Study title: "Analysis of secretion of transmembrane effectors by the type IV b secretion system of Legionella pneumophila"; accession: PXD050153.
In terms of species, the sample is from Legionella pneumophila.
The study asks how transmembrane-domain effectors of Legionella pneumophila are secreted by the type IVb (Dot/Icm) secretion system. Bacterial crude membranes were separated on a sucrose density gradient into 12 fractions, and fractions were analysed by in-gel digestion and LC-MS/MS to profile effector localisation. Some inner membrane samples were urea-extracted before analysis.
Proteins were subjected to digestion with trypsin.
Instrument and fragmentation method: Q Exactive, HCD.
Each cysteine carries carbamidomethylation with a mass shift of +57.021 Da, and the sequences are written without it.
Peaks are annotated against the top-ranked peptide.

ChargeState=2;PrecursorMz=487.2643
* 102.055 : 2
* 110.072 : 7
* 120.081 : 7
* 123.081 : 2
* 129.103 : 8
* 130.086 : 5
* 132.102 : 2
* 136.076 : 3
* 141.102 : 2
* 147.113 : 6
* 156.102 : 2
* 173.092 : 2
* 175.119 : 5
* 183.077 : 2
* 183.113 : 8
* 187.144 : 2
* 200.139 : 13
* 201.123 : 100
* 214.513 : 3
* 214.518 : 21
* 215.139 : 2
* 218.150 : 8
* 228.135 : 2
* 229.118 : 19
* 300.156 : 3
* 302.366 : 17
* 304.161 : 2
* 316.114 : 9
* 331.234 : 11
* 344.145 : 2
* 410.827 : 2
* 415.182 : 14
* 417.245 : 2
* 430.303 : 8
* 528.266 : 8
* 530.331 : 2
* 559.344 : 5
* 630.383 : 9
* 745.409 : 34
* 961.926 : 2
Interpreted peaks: y1 +K (147.11), y2 +A (218.15), y3 +L (331.23), y4 +V (430.30), y5 +E (559.34), y6 +A (630.38), y7 +D (745.41), b2 +N[+0.9840]L (229.12), b3 +D (344.15), b4 +A (415.18), y1-H2O (129.10), y1-NH3 (130.09), y2-H2O (200.14), a2 (201.12), LDA internal (300.16), DAE internal (316.11), Imm-E (102.06)
Top hit: N[+0.9840]LDAEVLAK [0.98]
Modifications: deamidation on N1; Molecular formula: C42H72N10O16; Precursor mass error: +1.3 ppm; Matched intensity: 71%; Backbone bonds with an ion: 7 of 8; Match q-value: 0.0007; Precursor neutral mass: 972.514 Da; Order taken from the database: N1-L2